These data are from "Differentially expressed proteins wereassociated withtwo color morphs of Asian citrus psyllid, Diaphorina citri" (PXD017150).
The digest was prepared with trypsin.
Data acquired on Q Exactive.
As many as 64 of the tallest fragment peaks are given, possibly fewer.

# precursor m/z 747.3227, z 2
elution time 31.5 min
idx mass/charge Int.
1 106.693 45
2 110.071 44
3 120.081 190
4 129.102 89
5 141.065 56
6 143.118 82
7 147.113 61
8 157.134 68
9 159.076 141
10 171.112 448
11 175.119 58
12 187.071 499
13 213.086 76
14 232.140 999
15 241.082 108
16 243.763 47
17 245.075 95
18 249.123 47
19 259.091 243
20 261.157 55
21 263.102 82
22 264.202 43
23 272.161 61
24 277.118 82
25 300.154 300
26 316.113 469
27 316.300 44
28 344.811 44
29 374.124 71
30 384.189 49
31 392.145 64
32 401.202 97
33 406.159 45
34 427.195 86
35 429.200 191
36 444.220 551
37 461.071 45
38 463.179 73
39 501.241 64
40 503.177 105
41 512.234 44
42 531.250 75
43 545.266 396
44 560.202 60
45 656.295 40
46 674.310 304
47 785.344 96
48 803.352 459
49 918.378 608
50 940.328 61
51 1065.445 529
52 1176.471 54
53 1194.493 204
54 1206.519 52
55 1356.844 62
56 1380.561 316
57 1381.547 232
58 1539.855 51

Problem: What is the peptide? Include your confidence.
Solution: IGEEFDEETPDGR
Probability: 99%

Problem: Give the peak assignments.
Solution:
- 120.081: immonium F
- 143.118: a2+
- 159.076: int(GE-CO)
- 171.112: b2+
- 175.119: y1+
- 187.071: int(GE)
- 213.086: int(PD)
- 232.140: y2+
- 241.082: int(EE-H2O)
- 245.075: int(DE)
- 249.123: int(EF-CO)
- 259.091: int(EE)
- 263.102: int(FD)
- 272.161: a3+
- 277.118: int(EF)
- 300.154: b3+
- 316.113: int(GEE)
- 392.145: int(EFD)
- 401.202: a4+
- 406.159: int(EEF)
- 427.195: y4-NH3+
- 429.200: b4+
- 444.220: y4+
- 463.179: int(GEEF)
- 545.266: y5+
- 656.295: y6-H2O+
- 674.310: y6+
- 785.344: y7-H2O+
- 803.352: y7+
- 918.378: y8+
- 1065.445: y9+
- 1176.471: y10-H2O+
- 1194.493: y10+
- 1380.561: y12+

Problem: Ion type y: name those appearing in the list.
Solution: y1, y2, y4, y5, y6, y7, y8, y9, y10 and y12.

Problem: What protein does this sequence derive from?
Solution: Fatty acid-binding protein, muscle (LOC103523162, Q0PXX4), residues 69 to 81.